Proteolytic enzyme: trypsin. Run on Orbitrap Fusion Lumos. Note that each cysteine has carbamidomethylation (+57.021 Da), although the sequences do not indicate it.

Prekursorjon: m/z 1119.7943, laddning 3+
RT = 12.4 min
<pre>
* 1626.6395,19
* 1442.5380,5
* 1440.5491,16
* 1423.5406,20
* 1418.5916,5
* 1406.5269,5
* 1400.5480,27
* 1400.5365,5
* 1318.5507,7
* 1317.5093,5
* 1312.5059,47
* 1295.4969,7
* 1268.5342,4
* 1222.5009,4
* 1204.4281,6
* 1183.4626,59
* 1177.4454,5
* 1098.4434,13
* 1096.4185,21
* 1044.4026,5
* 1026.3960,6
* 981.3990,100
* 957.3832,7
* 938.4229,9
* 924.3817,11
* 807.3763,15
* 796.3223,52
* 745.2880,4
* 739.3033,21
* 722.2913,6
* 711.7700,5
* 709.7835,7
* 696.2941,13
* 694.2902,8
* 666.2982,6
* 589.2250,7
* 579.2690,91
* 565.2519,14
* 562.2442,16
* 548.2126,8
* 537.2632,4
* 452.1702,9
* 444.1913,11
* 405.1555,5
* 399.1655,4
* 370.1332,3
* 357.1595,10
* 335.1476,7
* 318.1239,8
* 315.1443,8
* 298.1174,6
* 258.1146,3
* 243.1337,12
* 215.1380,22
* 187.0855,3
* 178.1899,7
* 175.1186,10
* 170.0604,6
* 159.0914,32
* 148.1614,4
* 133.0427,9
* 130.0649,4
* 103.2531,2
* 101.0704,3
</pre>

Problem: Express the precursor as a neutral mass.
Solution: 3356.361 Da, the result of (m/z minus 1.00728) times 3.

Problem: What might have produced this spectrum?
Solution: {"IEPCGHLMCTSCLTAWQESDGQGCPFCR": "99%"}

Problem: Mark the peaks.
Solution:
981.40 → y8
579.27 → y4
1183.46 → y10
796.32 → y6
1312.51 → y11
159.09 → Imm-W
215.14 → a2
739.30 → y5
1096.42 → y9
1423.54 → y12-NH3
1626.64 → y13
1440.55 → y12
562.24 → y4-NH3
807.38 → b7
565.25 → int(PCGHL)
696.29 → int(PCGHLM)
1098.44 → b9
243.13 → b2
924.38 → y7
175.12 → y1
452.17 → int(PCGH)
938.42 → b8
133.04 → Imm-C(cam)
694.29 → b6
315.14 → int(WQ)
318.12 → y2-NH3
335.15 → y2
1295.50 → y11-NH3
666.30 → a6
711.77 → y12-H2O^2
405.16 → int(CPF)
1268.53 → b11-H2O
101.07 → Imm-Q

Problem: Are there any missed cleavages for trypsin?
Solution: Missed sites: 0.

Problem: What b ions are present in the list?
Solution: b2, b6, b7, b8 and b9.

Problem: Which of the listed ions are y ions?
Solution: y1, y2, y4, y5, y6, y7, y8, y9, y10, y11, y12 and y13.